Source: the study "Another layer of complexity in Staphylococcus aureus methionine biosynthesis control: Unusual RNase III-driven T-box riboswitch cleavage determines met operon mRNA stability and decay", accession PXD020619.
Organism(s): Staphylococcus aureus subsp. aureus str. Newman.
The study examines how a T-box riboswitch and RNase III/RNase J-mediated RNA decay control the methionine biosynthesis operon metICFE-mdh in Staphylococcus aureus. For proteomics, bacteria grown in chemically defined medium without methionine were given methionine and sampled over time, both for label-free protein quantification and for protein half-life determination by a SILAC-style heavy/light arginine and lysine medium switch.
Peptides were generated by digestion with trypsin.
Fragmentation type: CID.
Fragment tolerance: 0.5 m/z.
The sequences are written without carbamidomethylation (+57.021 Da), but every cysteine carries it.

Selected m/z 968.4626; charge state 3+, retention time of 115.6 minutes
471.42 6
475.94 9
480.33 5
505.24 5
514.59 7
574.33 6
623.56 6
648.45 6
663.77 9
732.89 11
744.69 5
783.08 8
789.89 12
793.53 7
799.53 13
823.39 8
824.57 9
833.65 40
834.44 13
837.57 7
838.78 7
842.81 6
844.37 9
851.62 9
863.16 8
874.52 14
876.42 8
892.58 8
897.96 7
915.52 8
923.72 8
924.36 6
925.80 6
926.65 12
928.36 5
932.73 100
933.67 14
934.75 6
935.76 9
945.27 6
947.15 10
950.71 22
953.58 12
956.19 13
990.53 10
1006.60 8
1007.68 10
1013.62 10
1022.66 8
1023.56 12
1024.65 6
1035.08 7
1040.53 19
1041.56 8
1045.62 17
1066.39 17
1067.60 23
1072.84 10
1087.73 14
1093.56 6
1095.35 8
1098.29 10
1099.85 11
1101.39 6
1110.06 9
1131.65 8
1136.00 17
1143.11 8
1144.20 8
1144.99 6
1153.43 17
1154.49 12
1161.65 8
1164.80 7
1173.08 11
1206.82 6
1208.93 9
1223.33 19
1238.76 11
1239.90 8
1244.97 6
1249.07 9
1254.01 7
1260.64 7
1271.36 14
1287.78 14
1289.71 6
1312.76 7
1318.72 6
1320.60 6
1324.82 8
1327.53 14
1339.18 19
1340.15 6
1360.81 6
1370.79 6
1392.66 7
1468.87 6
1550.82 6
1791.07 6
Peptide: DVVATGVQNGVPTPGFSSSINYYDSYR[Label:13C(6)15N(4)] (prob. 90%)
Modified residues: a heavy SILAC label on R27
Formula: C122[13C]6H189N29[15N]4O44
Theoretical neutral mass: 2902.3649 Da
Source protein: 6-phosphogluconate dehydrogenase, decarboxylating (gnd, Q931R3)
Location: 405-431
Organism: Staphylococcus aureus
Neutral mass: 2902.366 Da
Order taken from the database: D1-V7, N9-V11, P12-T13, P14-G15, F16-I20, Y22-R27
Assignments: 876.42: y6, 990.53: y7, 833.65: y14++, 932.73: y16++, 1067.60: y19++, 1131.65: y20++, 1040.53: b11, 1238.76: b13, 1392.66: b15, 824.57: y14-H2O++, 1023.56: b11-NH3, 1024.65: b11-NH3 13C, 1041.56: b11 13C, 1239.90: b13 13C